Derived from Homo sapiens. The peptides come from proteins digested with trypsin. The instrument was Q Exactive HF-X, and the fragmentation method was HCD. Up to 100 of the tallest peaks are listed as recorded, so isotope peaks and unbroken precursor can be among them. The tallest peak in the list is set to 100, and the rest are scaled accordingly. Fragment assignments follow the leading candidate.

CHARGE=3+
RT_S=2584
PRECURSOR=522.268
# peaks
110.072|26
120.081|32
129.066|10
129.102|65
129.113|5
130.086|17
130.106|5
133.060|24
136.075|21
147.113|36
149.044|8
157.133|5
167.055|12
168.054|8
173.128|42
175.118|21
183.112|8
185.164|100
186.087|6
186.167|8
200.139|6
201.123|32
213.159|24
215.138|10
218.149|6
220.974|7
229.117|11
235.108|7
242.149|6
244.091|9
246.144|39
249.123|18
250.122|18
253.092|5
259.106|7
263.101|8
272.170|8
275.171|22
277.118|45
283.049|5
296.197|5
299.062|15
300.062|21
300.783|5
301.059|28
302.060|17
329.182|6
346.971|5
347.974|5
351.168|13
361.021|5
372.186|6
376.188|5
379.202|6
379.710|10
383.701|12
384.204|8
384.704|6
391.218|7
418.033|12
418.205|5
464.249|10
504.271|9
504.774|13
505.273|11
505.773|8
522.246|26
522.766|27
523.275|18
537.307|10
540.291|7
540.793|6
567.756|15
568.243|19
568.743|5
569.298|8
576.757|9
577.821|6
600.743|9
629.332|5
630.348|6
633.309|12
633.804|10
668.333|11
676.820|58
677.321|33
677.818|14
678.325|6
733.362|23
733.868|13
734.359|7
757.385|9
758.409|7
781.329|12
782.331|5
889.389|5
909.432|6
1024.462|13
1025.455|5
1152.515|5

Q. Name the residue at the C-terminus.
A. The residue is lysine (K).

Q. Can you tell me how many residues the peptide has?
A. Number of residues: 14.

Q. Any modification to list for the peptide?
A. No, none.

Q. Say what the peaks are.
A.
129.102 → y1-H2O
130.086 → y1-NH3
130.106 → y1-H2O M+1
147.113 → y1
185.164 → a2
186.167 → a2 M+1
213.159 → b2
250.122 → y2
329.182 → internal SLQ
351.168 → y3
372.186 → internal QDK
464.249 → y4
567.756 → y10-H2O(2+)
568.243 → y10-NH3(2+)
568.743 → y10-NH3(2+) M+1
576.757 → y10(2+)
633.309 → y11(2+)
676.820 → y12(2+)
677.321 → y12(2+) M+1
677.818 → y12(2+) M+2
678.325 → y12(2+) M+3
733.362 → y13(2+)
733.868 → y13(2+) M+1
781.329 → y7
782.331 → y7 M+1
909.432 → y8
1024.462 → y9
1152.515 → y10

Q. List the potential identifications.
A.
- VLSLQDKSDDLTCK [99%]

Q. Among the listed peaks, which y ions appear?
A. y1, y2, y3, y4, y7, y8, y9, y10, y11, y12 and y13.

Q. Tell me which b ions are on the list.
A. b2.

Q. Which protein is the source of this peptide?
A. Probable proline--tRNA ligase, mitochondrial (PARS2, Q7L3T8), residues 56 to 69.

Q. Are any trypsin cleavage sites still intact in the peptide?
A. Missed sites: 1, after K7.